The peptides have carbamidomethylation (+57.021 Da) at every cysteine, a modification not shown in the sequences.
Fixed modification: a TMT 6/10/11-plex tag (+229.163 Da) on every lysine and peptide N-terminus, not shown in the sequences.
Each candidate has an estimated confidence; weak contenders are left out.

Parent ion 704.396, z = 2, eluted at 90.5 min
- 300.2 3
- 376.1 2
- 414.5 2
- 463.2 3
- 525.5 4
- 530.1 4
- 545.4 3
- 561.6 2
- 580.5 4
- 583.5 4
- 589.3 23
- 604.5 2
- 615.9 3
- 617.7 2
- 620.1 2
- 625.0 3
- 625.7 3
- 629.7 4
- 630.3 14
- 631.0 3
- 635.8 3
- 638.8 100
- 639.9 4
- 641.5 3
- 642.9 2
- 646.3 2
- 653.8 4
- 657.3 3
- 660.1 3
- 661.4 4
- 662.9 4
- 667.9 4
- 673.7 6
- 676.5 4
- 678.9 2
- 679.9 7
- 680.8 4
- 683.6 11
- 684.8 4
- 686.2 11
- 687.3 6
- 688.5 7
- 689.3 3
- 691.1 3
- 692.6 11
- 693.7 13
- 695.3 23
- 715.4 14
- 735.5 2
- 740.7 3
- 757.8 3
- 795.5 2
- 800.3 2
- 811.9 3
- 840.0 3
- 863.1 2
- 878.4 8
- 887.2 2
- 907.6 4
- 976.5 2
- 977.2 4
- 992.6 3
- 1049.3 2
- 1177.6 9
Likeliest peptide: ALMGLYNGQVL
Confidence: 0.99
Modified residues: only the fixed ones | Molecular formula: C61[13C]4H107N14[15N]O17S | Theoretical neutral mass: 1406.7795 Da | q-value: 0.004 | From protein: Trifunctional enzyme subunit alpha, mitochondrial (Hadha, Q8BMS1) | Neutral mass: 1406.777 Da | Cleavage: one end was not made by the enzyme | Residues the ladder does not order: A1-M3, G4-L5, G8-Q9, V10-L11
Labelled peaks:
b3 545.4
parent-H2O^2 695.3
b5 715.4
b6 878.4
b7 992.6
b9 1177.6

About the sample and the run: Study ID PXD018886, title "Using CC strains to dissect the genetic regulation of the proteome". Organism(s): Mus musculus. Recorded for this sample: material: liver; strain: Collaborative Cross inbred strains (mixed); mixed: 10 Collaborative Cross mice of both sexes plus pooled reference channel. The peptides result from digestion with trypsin. Instrument: Orbitrap Fusion Lumos (fragmentation by CID). Fragment tolerance: 0.5 m/z.